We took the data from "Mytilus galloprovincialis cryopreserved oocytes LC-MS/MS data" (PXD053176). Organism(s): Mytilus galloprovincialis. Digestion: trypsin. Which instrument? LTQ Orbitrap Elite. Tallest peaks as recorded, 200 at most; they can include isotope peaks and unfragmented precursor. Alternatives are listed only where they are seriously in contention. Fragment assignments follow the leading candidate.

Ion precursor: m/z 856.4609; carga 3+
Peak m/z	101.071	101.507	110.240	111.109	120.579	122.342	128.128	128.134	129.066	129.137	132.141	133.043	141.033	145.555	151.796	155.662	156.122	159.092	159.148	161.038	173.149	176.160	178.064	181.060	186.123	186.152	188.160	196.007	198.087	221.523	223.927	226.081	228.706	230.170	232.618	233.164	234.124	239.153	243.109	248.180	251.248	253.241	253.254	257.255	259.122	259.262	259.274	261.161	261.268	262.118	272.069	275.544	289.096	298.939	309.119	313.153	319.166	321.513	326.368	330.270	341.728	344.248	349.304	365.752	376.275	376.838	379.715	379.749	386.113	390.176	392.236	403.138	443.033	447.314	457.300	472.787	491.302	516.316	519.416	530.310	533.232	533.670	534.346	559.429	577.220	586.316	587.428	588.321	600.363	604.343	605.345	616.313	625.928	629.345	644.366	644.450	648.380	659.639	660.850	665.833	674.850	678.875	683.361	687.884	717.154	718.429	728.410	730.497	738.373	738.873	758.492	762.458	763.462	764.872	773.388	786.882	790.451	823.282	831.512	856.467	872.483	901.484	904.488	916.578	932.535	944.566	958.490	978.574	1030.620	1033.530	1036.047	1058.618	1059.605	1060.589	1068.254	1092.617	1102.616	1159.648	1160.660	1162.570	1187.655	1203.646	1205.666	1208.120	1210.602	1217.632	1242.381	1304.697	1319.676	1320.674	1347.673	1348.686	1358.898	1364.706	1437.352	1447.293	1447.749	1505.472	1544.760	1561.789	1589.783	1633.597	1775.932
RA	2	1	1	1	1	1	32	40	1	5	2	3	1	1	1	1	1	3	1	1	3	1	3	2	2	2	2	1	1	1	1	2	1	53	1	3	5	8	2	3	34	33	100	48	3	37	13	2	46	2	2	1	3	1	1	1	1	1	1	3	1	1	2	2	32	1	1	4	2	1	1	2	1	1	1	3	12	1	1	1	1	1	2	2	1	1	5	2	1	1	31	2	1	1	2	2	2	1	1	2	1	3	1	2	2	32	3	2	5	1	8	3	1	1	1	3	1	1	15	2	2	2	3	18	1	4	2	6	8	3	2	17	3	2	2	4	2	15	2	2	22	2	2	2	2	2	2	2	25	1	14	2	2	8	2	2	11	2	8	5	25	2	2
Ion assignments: [(376.275, "y1 +K(tmt)"), (491.302, "y2 +D"), (605.345, "y3 +N"), (718.429, "y4 +I"), (831.512, "y5 +I"), (978.574, "y6 +F"), (1092.617, "y7 +N"), (587.428, "b1 +(tmt)-K(tmt)"), (644.450, "b2 +G"), (758.492, "b3 +N"), (379.749, "b3²⁺"), (944.566, "b4 +W"), (472.787, "b4²⁺"), (1058.618, "b5 +N"), (1187.655, "b6 +E"), (1347.673, "b7 +C(cam)"), (738.373, "b8²⁺ +Q"), (1589.783, "b9 +N"), (588.321, "y3-NH3"), (1203.646, "y8-NH3"), (665.833, "b7-NH3²⁺"), (786.882, "b9-NH3²⁺"), (559.429, "a1"), (730.497, "a3"), (916.578, "a4"), (1030.620, "a5"), (1561.789, "a9"), (390.176, "QNF internal"), (403.138, "C(cam)QN internal"), (101.071, "imm Q"), (133.043, "imm C(cam)"), (159.092, "imm W"), (230.170, "whole tag"), (128.128, "reporter"), (128.134, "reporter"), (129.137, "reporter"), (738.873, "b8²⁺ iso1"), (1348.686, "b7 iso1")]
Best hit: (tmt)-K(tmt)GNWNEC(cam)QNFIINDK(tmt)
Estimated probability: 0.99
Other contenders: none found
Mods: a TMT 6/10/11-plex tag on the N-terminus, a TMT 6/10/11-plex tag on K1, carbamidomethylation on C7 and a TMT 6/10/11-plex tag on K15 | Molecular formula: C105[13C]12H182N27[15N]3O32S | Mass error: +1.5 ppm | Explained intensity: 43% | Bonds covered: 14 of 14 | Species: Mytilus galloprovincialis | Neutral mass: 2566.361 Da | Order not fixed by the main ion series: none